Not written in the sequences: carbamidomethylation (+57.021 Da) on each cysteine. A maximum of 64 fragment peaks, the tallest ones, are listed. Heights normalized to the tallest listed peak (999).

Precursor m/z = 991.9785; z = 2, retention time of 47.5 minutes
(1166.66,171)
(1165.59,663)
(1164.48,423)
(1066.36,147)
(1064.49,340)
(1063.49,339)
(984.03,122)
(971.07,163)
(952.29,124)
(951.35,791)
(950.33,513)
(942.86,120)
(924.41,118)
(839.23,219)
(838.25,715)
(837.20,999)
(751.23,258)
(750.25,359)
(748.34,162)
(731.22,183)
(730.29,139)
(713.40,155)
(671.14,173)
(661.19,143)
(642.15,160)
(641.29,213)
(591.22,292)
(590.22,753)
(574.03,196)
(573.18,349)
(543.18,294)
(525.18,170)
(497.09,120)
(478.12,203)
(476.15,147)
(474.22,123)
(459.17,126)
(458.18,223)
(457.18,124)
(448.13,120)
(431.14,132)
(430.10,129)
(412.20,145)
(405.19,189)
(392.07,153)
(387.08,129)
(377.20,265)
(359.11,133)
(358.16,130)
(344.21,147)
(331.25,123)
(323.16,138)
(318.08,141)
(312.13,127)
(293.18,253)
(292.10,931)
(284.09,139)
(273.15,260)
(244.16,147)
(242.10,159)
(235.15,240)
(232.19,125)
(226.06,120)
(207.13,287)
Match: SFGLASNAATLISCPTCGR
P(correct): 99%
Modified residues: only the fixed ones | Mass error: +3.8 ppm | Explained intensity: 46% | Bonds covered: 12 of 18 | Protein's organism: Bacillus subtilis | Stretches of unproven order: S1-F2, A5-A8, P15-T16, G18-R19
Fragment assignments:
(1166.66,171) "none"
(1165.59,663) "none"
(1164.48,423) "y10+"
(1066.36,147) "none"
(1064.49,340) "none"
(1063.49,339) "y9+"
(984.03,122) "none"
(971.07,163) "none"
(952.29,124) "none"
(951.35,791) "none"
(950.33,513) "y8+"
(942.86,120) "none"
(924.41,118) "none"
(839.23,219) "none"
(838.25,715) "none"
(837.20,999) "y7+"
(751.23,258) "none"
(750.25,359) "y6+"
(748.34,162) "b8+"
(731.22,183) "b8-NH3+"
(730.29,139) "b8-H2O+"
(713.40,155) "none"
(671.14,173) "none"
(661.19,143) "none"
(642.15,160) "none"
(641.29,213) "none"
(591.22,292) "y5+ M+1"
(590.22,753) "y5+"
(574.03,196) "none"
(573.18,349) "y5-NH3+"
(543.18,294) "none"
(525.18,170) "none"
(497.09,120) "none"
(478.12,203) "none"
(476.15,147) "b5+ or y4-NH3+"
(474.22,123) "none"
(459.17,126) "none"
(458.18,223) "b5-H2O+"
(457.18,124) "none"
(448.13,120) "a5+"
(431.14,132) "none"
(430.10,129) "none"
(412.20,145) "none"
(405.19,189) "b4+"
(392.07,153) "y3+"
(387.08,129) "b4-H2O+"
(377.20,265) "a4+"
(359.11,133) "none"
(358.16,130) "none"
(344.21,147) "none"
(331.25,123) "none"
(323.16,138) "none"
(318.08,141) "none"
(312.13,127) "none"
(293.18,253) "none"
(292.10,931) "b3+"
(284.09,139) "none"
(273.15,260) "none"
(244.16,147) "none"
(242.10,159) "none"
(235.15,240) "b2+"
(232.19,125) "y2+"
(226.06,120) "none"
(207.13,287) "a2+"

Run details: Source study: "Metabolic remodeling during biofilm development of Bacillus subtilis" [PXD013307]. Sample source (organism): Bacillus subtilis subsp. subtilis NCIB 3610 = ATCC 6051 = DSM 10. For digestion, trypsin was used. Fragmentation was carried out by HCD. Fragments were measured at unit resolution, so match them within 0.5 m/z.